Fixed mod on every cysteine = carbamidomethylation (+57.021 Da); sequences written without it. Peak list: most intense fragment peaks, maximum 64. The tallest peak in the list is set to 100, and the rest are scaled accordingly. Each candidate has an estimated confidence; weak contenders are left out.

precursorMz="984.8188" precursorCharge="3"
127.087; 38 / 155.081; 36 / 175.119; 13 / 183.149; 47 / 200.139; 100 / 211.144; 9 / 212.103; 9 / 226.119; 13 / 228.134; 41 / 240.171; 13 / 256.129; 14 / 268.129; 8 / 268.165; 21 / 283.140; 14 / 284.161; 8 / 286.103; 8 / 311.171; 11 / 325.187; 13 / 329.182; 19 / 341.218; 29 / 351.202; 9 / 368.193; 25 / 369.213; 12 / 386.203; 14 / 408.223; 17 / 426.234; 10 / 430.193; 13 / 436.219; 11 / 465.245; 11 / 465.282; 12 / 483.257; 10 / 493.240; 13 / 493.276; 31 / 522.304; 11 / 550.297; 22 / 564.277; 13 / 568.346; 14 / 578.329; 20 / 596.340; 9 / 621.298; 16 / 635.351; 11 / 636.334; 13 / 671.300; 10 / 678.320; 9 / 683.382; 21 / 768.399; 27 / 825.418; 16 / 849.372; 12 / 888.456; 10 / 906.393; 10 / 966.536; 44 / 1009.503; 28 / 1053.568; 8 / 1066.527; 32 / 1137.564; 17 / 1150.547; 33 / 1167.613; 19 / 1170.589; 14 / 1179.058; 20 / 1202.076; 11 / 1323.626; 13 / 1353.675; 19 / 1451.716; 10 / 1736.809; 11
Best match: GPAGPIGP(+15.99)P(+15.99)GPAGQP(+15.99)GDKGEGGSP(+15.99)GLP(+15.99)GIAGPR
Est. probability: 15%
Not ruled out: GPAGPIGPP(+15.99)GP(+15.99)AGQP(+15.99)GDKGEGGSP(+15.99)GLP(+15.99)GIAGPR (confidence 15%)
The peaks do not settle the modification site.
Neutral mass: 2951.435 Da
Fragment matches for the leading candidate:
127.087; 38 [a2] / 155.081; 36 [b2] / 175.119; 13 [y1] / 183.149; 47 [none] / 200.139; 100 [none] / 211.144; 9 [none] / 212.103; 9 [none] / 226.119; 13 [b3] / 228.134; 41 [none] / 240.171; 13 [none] / 256.129; 14 [none] / 268.129; 8 [int P(+15.99)GP] / 268.165; 21 [int GPI] / 283.140; 14 [b4] / 284.161; 8 [int IGP(+15.99)] / 286.103; 8 [int P(+15.99)GD] / 311.171; 11 [none] / 325.187; 13 [int GPIG] / 329.182; 19 [none] / 341.218; 29 [none] / 351.202; 9 [none] / 368.193; 25 [none] / 369.213; 12 [none] / 386.203; 14 [none] / 408.223; 17 [none] / 426.234; 10 [none] / 430.193; 13 [int DKGE] / 436.219; 11 [none] / 465.245; 11 [none] / 465.282; 12 [a6] / 483.257; 10 [none] / 493.240; 13 [none] / 493.276; 31 [b6] / 522.304; 11 [a7] / 550.297; 22 [b7] / 564.277; 13 [none] / 568.346; 14 [none] / 578.329; 20 [none] / 596.340; 9 [none] / 621.298; 16 [none] / 635.351; 11 [none] / 636.334; 13 [none] / 671.300; 10 [none] / 678.320; 9 [none] / 683.382; 21 [y7] / 768.399; 27 [none] / 825.418; 16 [none] / 849.372; 12 [none] / 888.456; 10 [none] / 906.393; 10 [none] / 966.536; 44 [y10] / 1009.503; 28 [none] / 1053.568; 8 [y11] / 1066.527; 32 [none] / 1137.564; 17 [none] / 1150.547; 33 [none] / 1167.613; 19 [y13] / 1170.589; 14 [none] / 1179.058; 20 [none] / 1202.076; 11 [y26^2] / 1323.626; 13 [none] / 1353.675; 19 [y15] / 1451.716; 10 [none] / 1736.809; 11 [none]

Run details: Species listed for the study: Homo sapiens and Mus musculus. Conditions of this sample: strain: HEp3; material: tumor xenograft; health: head and neck squamous cell carcinoma; tumor state: proliferative; extract: decellularized ECM-enriched insoluble fraction. The enzyme used for digestion was trypsin. Mass spectrometer: LTQ Orbitrap Velos.